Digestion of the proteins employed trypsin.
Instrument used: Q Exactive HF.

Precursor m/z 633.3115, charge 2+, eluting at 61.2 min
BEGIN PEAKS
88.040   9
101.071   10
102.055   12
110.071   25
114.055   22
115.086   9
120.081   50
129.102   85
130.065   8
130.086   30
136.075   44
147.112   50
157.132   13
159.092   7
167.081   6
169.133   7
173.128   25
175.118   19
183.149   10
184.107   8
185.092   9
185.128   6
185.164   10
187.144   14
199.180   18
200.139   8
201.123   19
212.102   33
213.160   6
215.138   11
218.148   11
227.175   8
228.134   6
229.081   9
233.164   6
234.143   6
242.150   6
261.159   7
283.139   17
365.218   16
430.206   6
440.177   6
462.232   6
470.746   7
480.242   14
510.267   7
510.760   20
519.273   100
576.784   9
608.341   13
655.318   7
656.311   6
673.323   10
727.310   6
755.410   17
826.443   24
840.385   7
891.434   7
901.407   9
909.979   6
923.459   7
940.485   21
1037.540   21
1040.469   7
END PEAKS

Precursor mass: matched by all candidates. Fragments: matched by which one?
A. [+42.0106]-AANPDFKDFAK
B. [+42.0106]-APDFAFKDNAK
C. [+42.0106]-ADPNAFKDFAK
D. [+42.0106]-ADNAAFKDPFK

C

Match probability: 0.99
Fragment ions:
- y1, 147.11
- y2, 218.15
- y3, 365.22
- y4, 480.24
- y5, 608.34
- y6, 755.41
- y7, 826.44
- y8, 940.49
- y8(2+), 470.75
- y9, 1037.54
- y9(2+), 519.27
- y10(2+), 576.78
- b1, 114.06
- b2, 229.08
- b4, 440.18
- b8, 901.41
- y1-H2O, 129.10
- y1-NH3, 130.09
- y2-H2O, 200.14
- y2-NH3, 201.12
- y4-H2O, 462.23
- y8-NH3, 923.46
- y9-H2O(2+), 510.27
- y9-NH3(2+), 510.76
- PN-CO internal, 184.11
- PN internal, 212.10
- PNA internal, 283.14
- PNAF internal, 430.21
- D immonium, 88.04
- F immonium, 120.08